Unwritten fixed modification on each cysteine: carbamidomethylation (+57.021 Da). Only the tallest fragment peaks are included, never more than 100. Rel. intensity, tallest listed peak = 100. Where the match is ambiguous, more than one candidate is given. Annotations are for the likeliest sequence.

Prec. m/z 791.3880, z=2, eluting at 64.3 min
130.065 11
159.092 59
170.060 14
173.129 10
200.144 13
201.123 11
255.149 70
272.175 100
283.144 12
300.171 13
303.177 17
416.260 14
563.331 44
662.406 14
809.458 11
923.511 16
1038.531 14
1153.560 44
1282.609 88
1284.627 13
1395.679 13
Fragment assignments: y3 (303.177), y4 (416.260), y5 (563.331), y6 (662.406), y7 (809.458), y8 (923.511), y9 (1038.531), y10 (1153.560), y11 (1282.609), y12 (1395.679), b2 (300.171), a2 (272.175), immonium W (159.092)
Leading candidate: WLEDDNFVFLGAR
Confidence: 0.99
Share of listed intensity explained: 74%
Species: Caulobacter vibrioides
Observed mass: 1580.761 Da

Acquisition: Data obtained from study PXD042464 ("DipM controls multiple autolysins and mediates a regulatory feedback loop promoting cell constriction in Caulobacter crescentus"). Species sampled: Caulobacter vibrioides. Sample conditions: strain: NA1000 derivative; material: cells; extract: anti-FLAG co-immunoprecipitation after formaldehyde crosslinking. The protease here was trypsin. Instrument: Q Exactive Plus, HCD.